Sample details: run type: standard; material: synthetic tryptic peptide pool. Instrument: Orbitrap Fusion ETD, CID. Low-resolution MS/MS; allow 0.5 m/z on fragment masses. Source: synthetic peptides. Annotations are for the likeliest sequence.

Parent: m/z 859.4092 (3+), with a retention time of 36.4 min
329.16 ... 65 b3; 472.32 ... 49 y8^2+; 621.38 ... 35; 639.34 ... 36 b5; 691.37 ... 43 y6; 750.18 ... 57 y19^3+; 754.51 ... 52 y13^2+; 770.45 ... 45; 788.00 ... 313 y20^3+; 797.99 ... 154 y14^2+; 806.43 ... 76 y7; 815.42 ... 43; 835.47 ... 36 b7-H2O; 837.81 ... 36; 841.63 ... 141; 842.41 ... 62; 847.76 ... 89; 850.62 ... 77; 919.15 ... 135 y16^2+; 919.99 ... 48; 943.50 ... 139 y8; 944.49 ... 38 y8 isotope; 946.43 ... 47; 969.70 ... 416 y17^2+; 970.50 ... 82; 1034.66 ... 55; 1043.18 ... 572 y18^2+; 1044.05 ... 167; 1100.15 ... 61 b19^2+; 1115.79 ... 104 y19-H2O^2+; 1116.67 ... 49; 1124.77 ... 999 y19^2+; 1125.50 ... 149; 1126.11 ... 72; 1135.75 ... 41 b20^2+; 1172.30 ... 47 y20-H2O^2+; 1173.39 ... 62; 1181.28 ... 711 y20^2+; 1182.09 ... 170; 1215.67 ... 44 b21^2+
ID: SQIYFTLESHENALHDAEIAC(cam)K (confidence 99%)
Mods: carbamidomethylation on C21
Calculated monoisotopic mass: 2575.2013 Da
Mass error: +1.7 ppm
Intensity explained: 75%
Bonds covered: 13 of 21
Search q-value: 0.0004
Observed mass: 2575.206 Da
Order taken from the database: S1-Q2, L7-E8, H10-L14, A17-I19